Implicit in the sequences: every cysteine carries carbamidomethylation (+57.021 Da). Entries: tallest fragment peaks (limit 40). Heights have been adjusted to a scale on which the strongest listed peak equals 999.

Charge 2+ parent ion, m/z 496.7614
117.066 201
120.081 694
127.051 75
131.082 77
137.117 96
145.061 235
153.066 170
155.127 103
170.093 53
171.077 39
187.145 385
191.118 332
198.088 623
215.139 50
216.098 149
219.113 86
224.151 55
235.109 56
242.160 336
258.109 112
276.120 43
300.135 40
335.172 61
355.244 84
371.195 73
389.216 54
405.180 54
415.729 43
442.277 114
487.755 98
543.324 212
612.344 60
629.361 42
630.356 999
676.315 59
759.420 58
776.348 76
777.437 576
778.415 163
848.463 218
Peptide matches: {"GSAFSTSISK[+8.0142]": 0.99}
Modified residues: a heavy SILAC label on K10
Theoretical neutral mass: 991.5066 Da
Matched intensity: 73%
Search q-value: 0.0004
From protein: Phenylalanine--tRNA ligase alpha subunit (FARSA, Q9Y285)
Location: 178-187
Stretches of unproven order: G1-S2
Ions assigned: 155.13 -> y1, 242.16 -> y2, 355.24 -> y3, 442.28 -> y4, 543.32 -> y5, 630.36 -> y6, 389.22 -> y7^2, 848.46 -> y8, 145.06 -> b2, 216.10 -> b3, 137.12 -> y1-18, 224.15 -> y2-18, 612.34 -> y6-18, 759.42 -> y7-18, 415.73 -> y8-18^2, 127.05 -> b2-18, 198.09 -> b3-18, 117.07 -> a2, 487.76 -> precursor-18^2, 191.12 -> internal AF-28, 219.11 -> internal AF, 235.11 -> internal FS, 258.11 -> internal STS-18, 276.12 -> internal STS, 120.08 -> imm F

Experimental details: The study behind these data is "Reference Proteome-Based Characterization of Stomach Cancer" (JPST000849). Sample organism: Homo sapiens. Sample conditions: strain: SNU-5; material: cells; health: stomach cancer; fraction: fraction 7. The digest was prepared with trypsin. Mass spectrometer: Q Exactive. Fragmentation method: HCD.